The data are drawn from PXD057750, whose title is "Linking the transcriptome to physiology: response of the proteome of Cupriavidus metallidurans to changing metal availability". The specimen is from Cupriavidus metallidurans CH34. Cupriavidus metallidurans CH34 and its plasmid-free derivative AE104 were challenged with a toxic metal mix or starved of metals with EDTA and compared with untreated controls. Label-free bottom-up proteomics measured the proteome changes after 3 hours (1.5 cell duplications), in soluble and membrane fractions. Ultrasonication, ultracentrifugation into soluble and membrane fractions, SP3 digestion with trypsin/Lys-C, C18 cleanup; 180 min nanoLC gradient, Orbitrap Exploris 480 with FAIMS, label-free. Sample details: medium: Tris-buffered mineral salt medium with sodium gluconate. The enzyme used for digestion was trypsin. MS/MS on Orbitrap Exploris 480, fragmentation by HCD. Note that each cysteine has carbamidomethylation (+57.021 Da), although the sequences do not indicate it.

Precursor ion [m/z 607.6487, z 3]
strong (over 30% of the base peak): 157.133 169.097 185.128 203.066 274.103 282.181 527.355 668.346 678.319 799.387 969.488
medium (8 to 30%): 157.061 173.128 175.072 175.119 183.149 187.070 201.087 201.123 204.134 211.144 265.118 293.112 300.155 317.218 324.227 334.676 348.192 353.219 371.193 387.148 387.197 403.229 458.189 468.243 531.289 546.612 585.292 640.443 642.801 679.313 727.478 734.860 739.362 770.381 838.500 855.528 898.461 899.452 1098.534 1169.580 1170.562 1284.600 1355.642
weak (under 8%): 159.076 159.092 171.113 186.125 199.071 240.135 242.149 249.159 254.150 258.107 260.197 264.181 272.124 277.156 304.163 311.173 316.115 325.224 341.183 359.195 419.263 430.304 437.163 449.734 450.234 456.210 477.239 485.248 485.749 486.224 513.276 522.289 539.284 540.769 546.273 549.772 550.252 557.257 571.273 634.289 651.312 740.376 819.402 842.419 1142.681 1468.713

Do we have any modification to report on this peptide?
No reportable modification.

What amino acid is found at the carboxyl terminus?
It is arginine (R).

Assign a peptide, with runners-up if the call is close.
{"AIPALADAEAVMHQVER": 0.99}

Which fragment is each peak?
{"a2": 157.13, "int(AD-CO)": 159.08, "int(PA)": 169.10, "int(AV)": 171.11, "y1": 175.12, "int(IP-CO)": 183.15, "b2": 185.13, "int(AD)": 187.07, "int(AE)": 201.09, "int(IP)": 211.14, "int(ADA)": 258.11, "int(AEA)": 272.12, "b3": 282.18, "int(LAD)": 300.16, "y2": 304.16, "int(DAE)": 316.12, "a4": 325.22, "y5 2+": 334.68, "b4": 353.22, "int(ALAD)": 371.19, "int(ADAE)": 387.15, "y3": 403.23, "y7 2+": 449.73, "int(PALAD)": 468.24, "y8 2+": 485.25, "y8 2+ M+1": 485.75, "y4-H2O": 513.28, "y4": 531.29, "int(PALADA)": 539.28, "y9-H2O 2+": 540.77, "y15 3+": 546.27, "y15 3+ M+1": 546.61, "y9 2+": 549.77, "y10 2+": 585.29, "y11-NH3 2+": 634.29, "y11 2+": 642.80, "y5-NH3": 651.31, "y5": 668.35, "y12 2+": 678.32, "y13 2+": 734.86, "y14 2+": 770.38, "y6": 799.39, "y7": 898.46, "y8": 969.49, "y9": 1098.53, "y10": 1169.58, "y11": 1284.60, "y12": 1355.64, "y13": 1468.71}